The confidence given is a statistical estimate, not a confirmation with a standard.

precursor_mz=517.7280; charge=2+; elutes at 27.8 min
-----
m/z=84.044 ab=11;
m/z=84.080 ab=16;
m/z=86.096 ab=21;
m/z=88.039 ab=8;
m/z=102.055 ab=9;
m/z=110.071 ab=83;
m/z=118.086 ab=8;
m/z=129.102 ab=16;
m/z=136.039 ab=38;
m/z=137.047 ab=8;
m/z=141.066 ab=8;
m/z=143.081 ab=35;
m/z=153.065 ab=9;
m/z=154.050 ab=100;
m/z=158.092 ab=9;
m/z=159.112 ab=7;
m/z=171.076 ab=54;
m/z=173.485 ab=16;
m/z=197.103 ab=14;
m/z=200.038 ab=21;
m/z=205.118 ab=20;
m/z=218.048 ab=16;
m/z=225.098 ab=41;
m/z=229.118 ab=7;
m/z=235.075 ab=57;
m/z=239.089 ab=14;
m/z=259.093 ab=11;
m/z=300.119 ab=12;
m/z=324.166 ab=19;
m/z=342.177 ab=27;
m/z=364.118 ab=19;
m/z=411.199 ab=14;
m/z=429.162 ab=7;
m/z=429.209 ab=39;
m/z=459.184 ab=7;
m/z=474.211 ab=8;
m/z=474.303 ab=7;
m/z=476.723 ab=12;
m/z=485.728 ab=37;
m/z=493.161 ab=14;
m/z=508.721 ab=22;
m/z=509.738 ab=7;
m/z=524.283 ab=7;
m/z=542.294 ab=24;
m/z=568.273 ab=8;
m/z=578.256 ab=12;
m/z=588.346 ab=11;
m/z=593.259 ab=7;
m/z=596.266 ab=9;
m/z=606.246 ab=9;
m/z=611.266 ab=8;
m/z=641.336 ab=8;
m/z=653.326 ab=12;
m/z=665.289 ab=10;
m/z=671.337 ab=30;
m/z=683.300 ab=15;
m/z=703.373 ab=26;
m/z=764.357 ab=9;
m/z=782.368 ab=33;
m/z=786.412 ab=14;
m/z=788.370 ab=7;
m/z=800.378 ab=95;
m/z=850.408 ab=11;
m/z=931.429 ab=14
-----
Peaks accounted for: [(118.086, "y1"), (205.118, "y2"), (342.177, "y3"), (429.209, "y4"), (542.294, "y5"), (671.337, "y6"), (800.378, "y7"), (474.211, "y8^2"), (235.075, "b2"), (364.118, "b3"), (493.161, "b4"), (606.246, "b5"), (459.184, "b8^2"), (324.166, "y3-18"), (411.199, "y4-18"), (524.283, "y5-18"), (653.326, "y6-18"), (782.368, "y7-18"), (171.076, "b2-64"), (300.119, "b3-64"), (429.162, "b4-64"), (485.728, "parent-64^2"), (508.721, "parent-18^2"), (197.103, "int(SH-28)"), (225.098, "int(SH)"), (259.093, "int(EE)"), (84.044, "immonium E-18"), (86.096, "immonium L/I"), (102.055, "immonium E"), (110.071, "immonium H")]
Proposed peptide: SM(ox)EEISHSV [99%]
PTMs: oxidation on M2
Matched intensity: 59%
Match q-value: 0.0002
Source protein: CASP8-associated protein 2 (CASP8AP2, Q9UKL3)
Residues: 1667-1675
Species: Homo sapiens
Neutral mass: 1033.441 Da
Stretches of unproven order: none
Another precursor seems to contribute: NAM(ox)DNTVRV, 2+, precursor 518.25. Ions: y4 474.303, y5 588.346, y6 703.373, y7 850.408

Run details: Species of origin: Homo sapiens. Sample details: run type: fraction series; strain: SK-N-MC expressing HLA-A*02:01; material: cells; health: Ewing sarcoma; treatment: interferon gamma; dose: 100 IU/mL; time: 24 h; extract: HLA class I peptides (bb7.2 immunoprecipitation); fraction: 4. Peptides analyzed as is, no protease digest. Instrument: Orbitrap Fusion, HCD.